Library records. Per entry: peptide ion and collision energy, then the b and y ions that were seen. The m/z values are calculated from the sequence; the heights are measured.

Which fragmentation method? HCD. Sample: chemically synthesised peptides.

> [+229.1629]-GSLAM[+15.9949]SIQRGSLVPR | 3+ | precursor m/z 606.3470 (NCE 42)
* 175.119 -> I=999 = y1
* 272.172 -> I=963 = y2
* 287.192 -> I=178 = b1
* 371.240 -> I=178 = y3
* 374.224 -> I=464 = b2
* 392.743 -> I=71 = y7(2+)
* 456.772 -> I=71 = y8(2+)
* 484.324 -> I=107 = y4
* 487.308 -> I=678 = b3
* 513.314 -> I=464 = y9(2+)
* 556.830 -> I=214 = y10(2+)
* 558.345 -> I=928 = b4
* 571.356 -> I=214 = y5
* 628.378 -> I=749 = y6
* 667.358 -> I=107 = b11(2+)
* 705.380 -> I=71 = b5
* 723.900 -> I=71 = b12(2+)
* 792.412 -> I=107 = b6

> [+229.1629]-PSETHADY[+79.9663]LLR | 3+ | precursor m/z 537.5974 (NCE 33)
* 175.119 -> I=430 = y1
* 288.203 -> I=60 = y2
* 391.206 -> I=759 = b5(2+)
* 401.287 -> I=70 = y3
* 414.255 -> I=60 = b2
* 415.694 -> I=70 = y6(2+)
* 426.724 -> I=360 = b6(2+)
* 484.223 -> I=769 = y7(2+)
* 534.747 -> I=579 = y8(2+)
* 543.298 -> I=360 = b3
* 599.269 -> I=30 = y9(2+)
* 605.753 -> I=400 = b8(2+)
* 644.345 -> I=450 = b4
* 662.295 -> I=230 = b9(2+)
* 718.837 -> I=60 = b10(2+)
* 759.344 -> I=519 = y5
* 781.404 -> I=50 = b5
* 830.381 -> I=999 = y6
* 967.440 -> I=110 = y7
* 1068.487 -> I=30 = y8

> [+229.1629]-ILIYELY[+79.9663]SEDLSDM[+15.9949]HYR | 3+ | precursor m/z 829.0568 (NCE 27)
* 175.119 -> I=280 = y1
* 311.642 -> I=90 = y4(2+)
* 338.182 -> I=280 = y2
* 343.254 -> I=240 = b1
* 369.155 -> I=90 = y5(2+)
* 412.671 -> I=180 = y6(2+)
* 456.338 -> I=320 = b2
* 469.213 -> I=569 = y7(2+)
* 475.241 -> I=60 = y3
* 526.727 -> I=310 = y8(2+)
* 569.422 -> I=380 = b3
* 622.277 -> I=130 = y4
* 634.764 -> I=330 = y10(2+)
* 732.486 -> I=370 = b4
* 737.304 -> I=210 = y5
* 812.821 -> I=220 = y12(2+)
* 824.336 -> I=619 = y6
* 861.528 -> I=999 = b5
* 937.420 -> I=190 = y7
* 974.612 -> I=539 = b6
* 1052.447 -> I=260 = y8
* 1074.494 -> I=70 = b15(2+)
* 1181.489 -> I=120 = y9
* 1217.642 -> I=180 = b7
* 1268.521 -> I=290 = y10
* 1548.744 -> I=140 = b10

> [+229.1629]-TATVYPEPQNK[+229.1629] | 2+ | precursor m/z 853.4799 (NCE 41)
* 331.218 -> I=350 = b1
* 376.276 -> I=230 = y1
* 402.255 -> I=430 = b2
* 490.319 -> I=270 = y2
* 503.303 -> I=999 = b3
* 602.371 -> I=569 = b4
* 618.377 -> I=70 = y3
* 715.430 -> I=859 = y4
* 765.434 -> I=280 = b5
* 844.473 -> I=50 = y5
* 862.487 -> I=10 = b6
* 941.525 -> I=220 = y6
* 991.530 -> I=50 = b7
* 1104.589 -> I=70 = y7

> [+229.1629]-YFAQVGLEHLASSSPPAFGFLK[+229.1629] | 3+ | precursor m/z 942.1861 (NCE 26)
* 376.276 -> I=140 = y1
* 393.234 -> I=30 = b1
* 489.360 -> I=60 = y2
* 504.808 -> I=30 = y7(2+)
* 553.334 -> I=999 = y8(2+)
* 596.850 -> I=20 = y9(2+)
* 636.428 -> I=30 = y3
* 637.840 -> I=569 = b9(2+)
* 693.450 -> I=160 = y4
* 694.382 -> I=709 = b10(2+)
* 729.901 -> I=759 = b11(2+)
* 739.398 -> I=40 = b4
* 773.417 -> I=340 = b12(2+)
* 816.933 -> I=170 = b13(2+)
* 838.466 -> I=70 = b5
* 840.518 -> I=80 = y5
* 844.472 -> I=120 = y14(2+)
* 860.449 -> I=599 = b14(2+)
* 895.488 -> I=40 = b6
* 908.975 -> I=50 = b15(2+)
* 993.020 -> I=80 = b17(2+)
* 994.046 -> I=50 = y17(2+)
* 1008.608 -> I=270 = y7
* 1066.554 -> I=60 = b18(2+)
* 1105.661 -> I=859 = y8
* 1137.614 -> I=110 = b8
* 1192.693 -> I=180 = y9
* 1274.673 -> I=30 = b9
* 1279.725 -> I=90 = y10
* 1366.757 -> I=150 = y11
* 1437.794 -> I=140 = y12
* 1550.878 -> I=30 = y13
* 1719.890 -> I=30 = b14

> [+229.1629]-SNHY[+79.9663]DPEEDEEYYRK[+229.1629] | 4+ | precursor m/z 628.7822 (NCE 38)
* 284.656 -> I=300 = b3(2+)
* 376.276 -> I=110 = y1
* 406.171 -> I=220 = b4(2+)
* 429.755 -> I=70 = y4(2+)
* 431.245 -> I=280 = b2
* 463.684 -> I=859 = b5(2+)
* 494.277 -> I=70 = y5(2+)
* 529.589 -> I=70 = y10(3+)
* 558.798 -> I=210 = y6(2+)
* 568.304 -> I=210 = b3
* 616.311 -> I=120 = y7(2+)
* 680.833 -> I=200 = y8(2+)
* 698.766 -> I=30 = b9(2+)
* 745.354 -> I=190 = y9(2+)
* 793.880 -> I=999 = y10(2+)
* 851.394 -> I=170 = y11(2+)
* 926.361 -> I=80 = b5
* 972.909 -> I=30 = y12(2+)

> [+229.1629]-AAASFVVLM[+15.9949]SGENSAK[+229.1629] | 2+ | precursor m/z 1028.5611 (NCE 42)
* 301.207 -> I=779 = b1
* 372.244 -> I=839 = b2
* 376.276 -> I=599 = y1
* 443.282 -> I=719 = b3
* 447.313 -> I=300 = y2
* 530.314 -> I=999 = b4
* 534.345 -> I=220 = y3
* 648.388 -> I=210 = y4
* 677.382 -> I=909 = b5
* 776.450 -> I=749 = b6
* 834.452 -> I=180 = y6
* 875.519 -> I=380 = b7
* 921.484 -> I=150 = y7
* 988.603 -> I=80 = b8
* 1181.603 -> I=10 = y9

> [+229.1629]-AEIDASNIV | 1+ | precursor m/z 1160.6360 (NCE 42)
* 301.207 -> I=579 = b1
* 430.250 -> I=999 = b2
* 543.334 -> I=160 = b3
* 658.361 -> I=889 = b4
* 729.398 -> I=150 = b5
* 816.430 -> I=100 = b6
* 930.473 -> I=30 = b7

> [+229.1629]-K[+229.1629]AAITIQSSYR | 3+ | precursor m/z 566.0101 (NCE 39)
* 175.119 -> I=519 = y1
* 294.218 -> I=260 = b1(2+)
* 320.656 -> I=10 = y5(2+)
* 329.736 -> I=390 = b2(2+)
* 338.182 -> I=80 = y2
* 365.255 -> I=999 = b3(2+)
* 421.797 -> I=549 = b4(2+)
* 425.214 -> I=70 = y3
* 472.321 -> I=959 = b5(2+)
* 512.246 -> I=180 = y4
* 528.863 -> I=440 = b6(2+)
* 587.428 -> I=50 = b1
* 592.892 -> I=410 = b7(2+)
* 636.408 -> I=160 = b8(2+)
* 640.305 -> I=270 = y5
* 658.465 -> I=50 = b2
* 679.924 -> I=60 = b9(2+)
* 729.502 -> I=80 = b3
* 753.389 -> I=200 = y6
* 761.456 -> I=80 = b10(2+)
* 842.586 -> I=50 = b4
* 854.437 -> I=310 = y7
* 943.634 -> I=50 = b5
* 967.521 -> I=110 = y8
* 1038.558 -> I=80 = y9
* 1056.718 -> I=20 = b6
* 1109.595 -> I=120 = y10

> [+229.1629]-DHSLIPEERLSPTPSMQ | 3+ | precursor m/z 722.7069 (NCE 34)
* 147.076 -> I=999 = y1
* 241.632 -> I=100 = b2(2+)
* 278.117 -> I=370 = y2
* 285.148 -> I=360 = b3(2+)
* 341.690 -> I=210 = b4(2+)
* 345.197 -> I=470 = b1
* 365.149 -> I=30 = y3
* 398.232 -> I=50 = b5(2+)
* 462.202 -> I=300 = y4
* 482.256 -> I=230 = b2
* 563.249 -> I=20 = y5
* 569.288 -> I=390 = b3
* 575.801 -> I=10 = b8(2+)
* 653.851 -> I=90 = b9(2+)
* 660.302 -> I=20 = y6
* 682.372 -> I=509 = b4
* 710.393 -> I=30 = b10(2+)
* 753.909 -> I=100 = b11(2+)
* 795.456 -> I=370 = b5
* 802.436 -> I=30 = b12(2+)
* 852.960 -> I=200 = b13(2+)
* 945.002 -> I=190 = b15(2+)
* 1010.522 -> I=30 = b16(2+)
* 1021.552 -> I=40 = b7
* 1145.562 -> I=30 = y10
* 1371.657 -> I=150 = y12

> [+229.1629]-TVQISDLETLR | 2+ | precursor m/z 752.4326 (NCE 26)
* 175.119 -> I=350 = y1
* 288.203 -> I=40 = y2
* 331.218 -> I=270 = b1
* 389.251 -> I=260 = y3
* 430.286 -> I=260 = b2
* 518.293 -> I=30 = y4
* 558.345 -> I=230 = b3
* 631.377 -> I=999 = y5
* 671.429 -> I=170 = b4
* 746.404 -> I=50 = y6
* 758.461 -> I=60 = b5
* 833.436 -> I=160 = y7
* 873.488 -> I=829 = b6
* 946.520 -> I=120 = y8
* 986.572 -> I=80 = b7
* 1074.579 -> I=180 = y9
* 1115.615 -> I=230 = b8
* 1173.647 -> I=190 = y10
* 1216.662 -> I=100 = b9
* 1329.746 -> I=90 = b10

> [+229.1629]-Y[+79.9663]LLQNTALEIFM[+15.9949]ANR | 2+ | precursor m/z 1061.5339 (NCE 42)
* 175.119 -> I=360 = y1
* 289.162 -> I=90 = y2
* 360.199 -> I=180 = y3
* 473.200 -> I=999 = b1
* 586.284 -> I=549 = b2
* 699.368 -> I=430 = b3
* 827.427 -> I=260 = b4
* 896.429 -> I=40 = y7
* 941.469 -> I=180 = b5
* 1042.517 -> I=50 = b6
* 1113.554 -> I=70 = b7
* 1181.598 -> I=40 = y10
* 1226.638 -> I=60 = b8
* 1355.681 -> I=70 = b9

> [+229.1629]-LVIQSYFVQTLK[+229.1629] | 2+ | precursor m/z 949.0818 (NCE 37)
* 343.254 -> I=999 = b1
* 376.276 -> I=649 = y1
* 442.323 -> I=969 = b2
* 489.360 -> I=270 = y2
* 555.407 -> I=490 = b3
* 590.407 -> I=310 = y3
* 683.465 -> I=380 = b4
* 718.466 -> I=370 = y4
* 770.497 -> I=270 = b5
* 817.534 -> I=230 = y5
* 933.561 -> I=260 = b6
* 964.603 -> I=190 = y6
* 1080.629 -> I=280 = b7
* 1127.666 -> I=190 = y7
* 1179.698 -> I=210 = b8
* 1214.698 -> I=220 = y8
* 1307.756 -> I=100 = b9
* 1342.757 -> I=220 = y9
* 1408.804 -> I=70 = b10
* 1455.841 -> I=190 = y10
* 1554.909 -> I=110 = y11